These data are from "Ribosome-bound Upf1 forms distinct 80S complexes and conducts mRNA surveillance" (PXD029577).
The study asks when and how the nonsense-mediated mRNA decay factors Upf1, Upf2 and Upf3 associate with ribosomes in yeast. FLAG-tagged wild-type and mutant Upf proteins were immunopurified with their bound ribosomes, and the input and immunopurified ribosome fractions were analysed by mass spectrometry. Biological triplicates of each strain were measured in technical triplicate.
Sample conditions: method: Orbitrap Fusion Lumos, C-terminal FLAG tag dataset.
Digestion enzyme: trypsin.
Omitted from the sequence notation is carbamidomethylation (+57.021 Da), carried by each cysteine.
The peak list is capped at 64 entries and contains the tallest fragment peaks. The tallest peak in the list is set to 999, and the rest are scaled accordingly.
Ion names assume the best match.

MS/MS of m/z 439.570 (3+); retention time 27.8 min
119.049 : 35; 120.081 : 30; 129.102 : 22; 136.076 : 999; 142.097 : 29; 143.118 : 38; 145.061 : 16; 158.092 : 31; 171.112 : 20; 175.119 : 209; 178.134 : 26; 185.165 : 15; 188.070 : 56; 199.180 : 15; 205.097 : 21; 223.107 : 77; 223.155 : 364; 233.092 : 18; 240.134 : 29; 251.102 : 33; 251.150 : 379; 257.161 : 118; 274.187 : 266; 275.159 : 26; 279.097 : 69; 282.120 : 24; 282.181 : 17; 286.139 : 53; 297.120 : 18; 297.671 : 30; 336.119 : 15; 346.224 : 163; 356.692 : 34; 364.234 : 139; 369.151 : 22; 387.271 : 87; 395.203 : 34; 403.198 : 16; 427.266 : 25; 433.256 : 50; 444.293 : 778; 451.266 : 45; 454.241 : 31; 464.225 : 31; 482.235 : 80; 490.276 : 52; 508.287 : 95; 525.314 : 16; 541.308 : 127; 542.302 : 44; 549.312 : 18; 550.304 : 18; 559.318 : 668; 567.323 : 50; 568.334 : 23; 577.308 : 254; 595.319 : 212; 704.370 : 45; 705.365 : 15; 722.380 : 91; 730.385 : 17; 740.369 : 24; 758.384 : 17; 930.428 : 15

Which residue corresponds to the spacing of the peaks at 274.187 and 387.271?
Spacing 113.084 -> leucine or isoleucine (L/I), residue mass 113.084.

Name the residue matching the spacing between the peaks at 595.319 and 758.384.
Gap: 163.065 | Match: tyrosine (Y) | Residue mass: 163.063

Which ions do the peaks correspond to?
y1 at 175.12 | y2 at 274.19 | y3 at 387.27 | y4 at 444.29 | y5 at 559.32 | y6 at 722.38 | b2 at 251.15 | b3 at 364.23 | b4 at 451.27 | b5 at 508.29 | b6 at 595.32 | b7 at 758.38 | b9 at 930.43 | y1-NH3 at 158.09 | y2-NH3 at 257.16 | y4-NH3 at 427.27 | y5-H2O at 541.31 | y6-H2O at 704.37 | b3-H2O at 346.22 | b4-H2O at 433.26 | b5-H2O at 490.28 | b6-H2O at 577.31 | b7-H2O at 740.37 | a2 at 223.16 | a6 at 567.32 | a7 at 730.39 | int(GI-CO) at 143.12 | int(SG) at 145.06 | int(GI) at 171.11 | int(SY-CO) at 223.11 | int(SY-H2O) at 233.09 | int(SY) at 251.10 | int(YD) at 279.10 | int(DGI) at 286.14 | int(YDG) at 336.12 | immonium Y at 136.08

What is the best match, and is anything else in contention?
  HIISGSYDGIVR | 0.99

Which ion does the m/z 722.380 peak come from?
For m/z 722.380, the assignment is y6: the last 6 residues (YDGIVR), charge 1+.

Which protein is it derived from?
Ribosome biogenesis protein YTM1 (YTM1, Q12024), residues 117 to 128.

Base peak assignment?
m/z 136.076 is immonium Y: the immonium ion of tyrosine.

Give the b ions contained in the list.
b2, b3, b4, b5, b6, b7 and b9.